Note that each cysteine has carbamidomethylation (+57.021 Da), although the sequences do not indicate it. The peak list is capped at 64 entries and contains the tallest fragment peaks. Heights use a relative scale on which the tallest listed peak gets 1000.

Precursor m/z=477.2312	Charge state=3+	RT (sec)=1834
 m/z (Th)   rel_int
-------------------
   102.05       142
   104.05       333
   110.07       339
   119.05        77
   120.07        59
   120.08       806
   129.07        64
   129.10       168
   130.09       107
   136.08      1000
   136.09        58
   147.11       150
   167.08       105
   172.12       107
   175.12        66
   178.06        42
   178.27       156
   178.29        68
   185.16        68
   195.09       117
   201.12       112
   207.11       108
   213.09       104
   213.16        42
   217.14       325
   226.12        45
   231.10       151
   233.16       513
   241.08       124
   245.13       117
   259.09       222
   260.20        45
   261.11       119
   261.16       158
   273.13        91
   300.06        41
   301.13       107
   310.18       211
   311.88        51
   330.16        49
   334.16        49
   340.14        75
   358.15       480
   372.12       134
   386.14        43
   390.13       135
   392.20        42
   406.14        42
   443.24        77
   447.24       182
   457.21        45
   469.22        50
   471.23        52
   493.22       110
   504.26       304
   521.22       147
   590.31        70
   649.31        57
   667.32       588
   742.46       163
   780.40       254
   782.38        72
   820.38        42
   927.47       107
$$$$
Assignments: y1 +K = 147.11, y2 +Y = 310.18, y3 +H = 447.24, y4 +G = 504.26, y5 +Y = 667.32, y5++ = 334.16, y6 +I = 780.40, y7 +F = 927.47, b2 +EE = 259.09, b3 +M = 390.13, y1-H2O = 129.10, y1-NH3 = 130.09, b2-H2O = 241.08, b3-H2O = 372.12, a1 = 102.05, a2 = 231.10, precursor-H2O+++ = 471.23, internal-GH = 195.09, internal-ML-CO = 217.14, internal-LF-CO = 233.16, internal-ML = 245.13, internal-LF = 261.16, internal-HY-CO = 273.13, internal-HY = 301.13, internal-YGH = 358.15, internal-MLF = 392.20, internal-YGHY = 521.22, imm. M = 104.05, imm. H = 110.07, imm. F = 120.08, imm. Y = 136.08
Proposed sequence: EEMLFIYGHYK
Confidence: 99%
PTMs: none; Molecular formula: C68H96N14O18S; Precursor error: -2.1 ppm; Neutral mass: 1428.672 Da; Specificity: one end was not made by the enzyme; Stretches of unproven order: none

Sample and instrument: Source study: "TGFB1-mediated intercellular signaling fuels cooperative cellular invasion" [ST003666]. The sample was taken from Homo sapiens. The sample was digested using trypsin. Note that the data were acquired on Thermo Orbitrap Fusion Lumos Tribrid with HCD fragmentation.